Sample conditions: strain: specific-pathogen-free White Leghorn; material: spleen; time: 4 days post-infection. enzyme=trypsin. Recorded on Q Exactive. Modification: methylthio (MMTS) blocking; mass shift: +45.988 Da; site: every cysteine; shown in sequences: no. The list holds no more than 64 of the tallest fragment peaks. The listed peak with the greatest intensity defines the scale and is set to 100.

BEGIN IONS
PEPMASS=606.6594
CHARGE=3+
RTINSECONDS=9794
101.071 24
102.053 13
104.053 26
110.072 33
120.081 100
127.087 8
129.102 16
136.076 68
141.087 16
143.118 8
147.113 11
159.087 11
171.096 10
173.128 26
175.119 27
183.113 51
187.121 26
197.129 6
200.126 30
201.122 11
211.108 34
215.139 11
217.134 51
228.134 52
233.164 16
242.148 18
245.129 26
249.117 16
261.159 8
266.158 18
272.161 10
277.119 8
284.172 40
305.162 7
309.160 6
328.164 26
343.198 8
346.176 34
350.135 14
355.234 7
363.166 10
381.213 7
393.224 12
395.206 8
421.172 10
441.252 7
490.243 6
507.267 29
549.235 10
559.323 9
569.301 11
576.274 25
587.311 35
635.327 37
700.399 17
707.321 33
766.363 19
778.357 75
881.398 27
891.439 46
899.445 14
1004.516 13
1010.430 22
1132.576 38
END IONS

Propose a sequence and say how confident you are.
LNPFTLGAIIAMYEHK
Conf.: 0.99

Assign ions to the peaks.
104.05 imm M, 110.07 imm H, 120.08 imm F, 129.10 y1-H2O, 136.08 imm Y, 147.11 y1, 197.13 int TL-H2O, 211.11 b2-NH3, 215.14 int TL, 217.13 int PF-CO, 228.13 b2, 242.15 int LGA, 245.13 int PF, 272.16 int TLG, 284.17 y2, 328.16 int PFT-H2O, 343.20 int TLGA, 346.18 int PFT, 355.23 int LGAI, 395.21 y3-H2O, 576.27 y4, 707.32 y5, 778.36 y6, 891.44 y7, 1004.52 y8, 1132.58 y10

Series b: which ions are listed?
b2.

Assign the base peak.
At m/z 120.081 the ion is imm F, which denotes the immonium ion of phenylalanine.

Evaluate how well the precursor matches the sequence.
The error is +1.0 ppm relative to the theoretical m/z of 606.6588.